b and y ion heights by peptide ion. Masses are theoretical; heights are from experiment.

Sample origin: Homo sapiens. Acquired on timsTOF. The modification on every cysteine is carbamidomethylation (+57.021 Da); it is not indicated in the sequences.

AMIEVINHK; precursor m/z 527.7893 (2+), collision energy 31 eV
203.08	189	b2
284.17	93	y2
316.17	232	b3
398.21	260	y3
445.21	203	b4
511.30	534	y4
544.28	91	b5
610.37	844	y5
657.36	167	b6
739.41	999	y6
771.41	78	b7
852.49	494	y7
908.47	78	b8
983.53	50	y8

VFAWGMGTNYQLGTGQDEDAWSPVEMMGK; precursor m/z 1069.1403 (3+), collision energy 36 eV
318.18	849	b3
335.17	527	y3
396.19	903	y7^2
466.22	869	y4
504.26	315	b4
532.75	787	y9^2
595.26	500	y5
690.30	315	y12^2
692.32	541	b6
694.33	445	y6
749.34	349	b7
791.38	616	y7
811.84	445	y14^2
840.36	527	y15^2
850.39	643	b8
878.41	999	y8
919.39	486	y17^2
964.43	315	b9
975.93	472	y18^2
1039.96	554	y19^2
1064.49	855	y9
1127.50	411	b10
1135.53	329	y10
1178.51	329	y21^2
1250.55	342	y11
1255.56	253	b11
1257.55	657	y23^2
1351.58	554	y25^2
1368.64	458	b12
1379.60	253	y12
1494.62	424	y13
1526.71	287	b14
1679.70	417	y15

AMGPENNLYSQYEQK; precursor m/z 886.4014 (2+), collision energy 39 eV
404.21	487	y3
567.28	658	y4
600.24	577	b6
695.34	779	y5
714.29	894	b7
782.37	999	y6
827.37	495	b8
945.43	374	y7
1058.52	325	y8
1172.56	300	y9
1205.53	577	b11
1286.60	349	y10
1512.70	268	y12

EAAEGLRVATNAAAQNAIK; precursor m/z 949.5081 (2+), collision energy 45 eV
331.23	849	y3
445.28	513	y4
573.34	539	y5
644.37	999	y6
1183.61	557	b12
1327.74	300	y13

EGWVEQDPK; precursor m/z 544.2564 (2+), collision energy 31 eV
244.17	599	y2
359.19	291	y3
373.15	185	b3
472.22	240	b4
487.25	166	y4
601.26	83	b5
616.29	659	y5
715.36	999	y6
901.44	154	y7
958.46	160	y8

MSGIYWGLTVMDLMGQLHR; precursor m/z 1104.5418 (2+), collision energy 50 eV
389.19	884	b4
425.26	739	y3
552.25	666	b5
610.34	270	y5
741.38	541	y6
854.47	479	y7
969.49	770	y8
1009.48	437	b9
1100.53	489	y9
1199.60	999	y10
1239.59	603	b11
1300.65	687	y11
1470.76	448	y13

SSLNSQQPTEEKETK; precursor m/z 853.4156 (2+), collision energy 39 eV
377.20	321	y3
402.20	314	b4
489.23	221	b5
505.30	799	y4
617.29	207	b6
634.34	300	y5
745.35	293	b7
763.38	328	y6
842.40	999	b8
961.48	407	y8
1089.54	642	y9
1217.60	464	y10
1304.63	221	y11
1458.67	521	b13